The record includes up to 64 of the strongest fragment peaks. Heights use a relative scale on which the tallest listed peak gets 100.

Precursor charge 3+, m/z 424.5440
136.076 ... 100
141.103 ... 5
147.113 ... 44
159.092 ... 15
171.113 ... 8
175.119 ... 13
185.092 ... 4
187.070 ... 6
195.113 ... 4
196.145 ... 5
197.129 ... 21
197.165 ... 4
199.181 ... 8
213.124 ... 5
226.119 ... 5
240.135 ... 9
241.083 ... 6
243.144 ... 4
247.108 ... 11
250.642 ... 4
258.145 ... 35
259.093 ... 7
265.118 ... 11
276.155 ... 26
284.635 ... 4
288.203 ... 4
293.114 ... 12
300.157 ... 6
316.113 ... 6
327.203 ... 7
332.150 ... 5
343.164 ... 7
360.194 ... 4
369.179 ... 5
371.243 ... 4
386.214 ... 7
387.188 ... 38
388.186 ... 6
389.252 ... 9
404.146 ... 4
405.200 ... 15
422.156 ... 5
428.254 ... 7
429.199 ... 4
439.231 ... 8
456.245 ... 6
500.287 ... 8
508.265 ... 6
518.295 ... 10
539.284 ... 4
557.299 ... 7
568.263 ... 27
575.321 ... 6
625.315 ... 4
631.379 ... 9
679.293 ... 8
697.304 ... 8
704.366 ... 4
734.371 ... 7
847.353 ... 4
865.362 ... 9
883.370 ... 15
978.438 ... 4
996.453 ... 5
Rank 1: FKLGEEYEEK 99%
Calculated mass: 1270.6081 Da
Intensity explained: 64%
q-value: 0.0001
From protein: Lipocalin/cytosolic fatty-acid binding domain-containing protein (A0A8R1WQ37)
Species: Bombyx mori
Order not fixed by the main ion series: F1-L3, G4-E5
Ions assigned: 136.076 imm(Y), 147.113 y1, 171.113 internal LG, 187.070 internal GE, 241.083 internal EE-H2O, 258.145 y2-H2O, 259.093 internal EE, 265.118 internal EY-CO, 276.155 y2, 284.635 y4²⁺, 293.114 internal EY, 300.157 internal LGE, 316.113 internal GEE, 371.243 b3-H2O, 387.188 y3-H2O, 389.252 b3, 404.146 internal EEY-H2O, 405.200 y3, 422.156 internal EEY, 428.254 internal KLGE, 429.199 internal LGEE, 568.263 y4, 575.321 b5, 679.293 y5-H2O, 697.304 y5, 704.366 b6, 865.362 y7-H2O, 883.370 y7

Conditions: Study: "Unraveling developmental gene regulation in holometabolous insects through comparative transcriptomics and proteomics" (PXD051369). The sample analysed here came from Bombyx mori. Experimental condition: material: whole animal; time: egg, freshly laid (white); stage: egg. Protease used: trypsin. Spectra were acquired by HCD fragmentation; the instrument was Orbitrap Exploris 480.